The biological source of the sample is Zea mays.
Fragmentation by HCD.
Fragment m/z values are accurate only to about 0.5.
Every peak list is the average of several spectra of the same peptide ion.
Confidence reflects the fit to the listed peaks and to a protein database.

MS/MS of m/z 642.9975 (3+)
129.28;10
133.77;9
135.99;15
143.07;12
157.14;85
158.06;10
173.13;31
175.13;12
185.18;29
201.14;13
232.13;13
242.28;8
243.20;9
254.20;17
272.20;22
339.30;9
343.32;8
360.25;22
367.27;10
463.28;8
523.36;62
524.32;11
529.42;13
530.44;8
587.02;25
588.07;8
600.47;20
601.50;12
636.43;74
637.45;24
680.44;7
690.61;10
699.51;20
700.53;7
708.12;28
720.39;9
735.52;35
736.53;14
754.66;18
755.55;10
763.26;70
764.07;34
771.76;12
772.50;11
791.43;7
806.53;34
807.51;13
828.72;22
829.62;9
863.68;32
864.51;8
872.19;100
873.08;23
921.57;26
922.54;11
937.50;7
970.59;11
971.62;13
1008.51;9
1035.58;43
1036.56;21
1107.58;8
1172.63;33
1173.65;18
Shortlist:
1) ALSIQNQHNDAVLYQGR: 0.99
Modified residues: none
Molecular formula: C82H131N27O27
Calculated mass: 1925.9708 Da
Cleavages seen: 13 of 16
Residues whose order the peaks leave open: A1-L2, I4-Q5, N6-Q7
Identified fragments: 157.14 [y1-H2O or a2] | 175.13 [y1] | 185.18 [b2] | 232.13 [y2] | 254.20 [b3-H2O] | 272.20 [b3] | 343.32 [y3-NH3] | 360.25 [y3] | 367.27 [b4-H2O] | 523.36 [y4] | 524.32 [y4 M+1] | 587.02 [y10++] | 636.43 [y5] | 637.45 [y5 M+1] | 708.12 [y12++] | 735.52 [y6] | 736.53 [y6 M+1] | 806.53 [y7] | 807.51 [y7 M+1] | 828.72 [y14++] | 872.19 [y15++] | 921.57 [y8] | 922.54 [y8 M+1] | 1035.58 [y9] | 1036.56 [y9 M+1] | 1172.63 [y10] | 1173.65 [y10 M+1]